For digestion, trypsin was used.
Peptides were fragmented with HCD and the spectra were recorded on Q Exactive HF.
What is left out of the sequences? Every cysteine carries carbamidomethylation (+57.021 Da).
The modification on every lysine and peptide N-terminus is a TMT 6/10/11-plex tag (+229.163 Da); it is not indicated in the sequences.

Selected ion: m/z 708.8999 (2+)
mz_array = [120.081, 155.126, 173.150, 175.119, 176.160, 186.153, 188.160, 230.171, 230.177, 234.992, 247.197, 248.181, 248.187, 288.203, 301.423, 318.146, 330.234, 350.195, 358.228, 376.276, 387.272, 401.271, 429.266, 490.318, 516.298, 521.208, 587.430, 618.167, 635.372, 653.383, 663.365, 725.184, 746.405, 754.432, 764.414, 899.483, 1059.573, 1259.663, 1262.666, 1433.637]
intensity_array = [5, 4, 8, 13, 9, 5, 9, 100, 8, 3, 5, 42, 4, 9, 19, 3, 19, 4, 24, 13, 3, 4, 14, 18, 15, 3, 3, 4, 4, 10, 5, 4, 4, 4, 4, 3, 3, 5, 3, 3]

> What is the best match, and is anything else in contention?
{"QASFTYNK": 0.99}

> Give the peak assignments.
230.171 whole tag
358.228 b1
330.234 a1
490.318 y2
516.298 b3
429.266 b2
376.276 y1
653.383 y3
120.081 immonium F
663.365 b4
764.414 b5
635.372 y3-H2O
401.271 a2
746.405 b5-H2O
754.432 y4
1059.573 y7

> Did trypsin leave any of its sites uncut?
None present.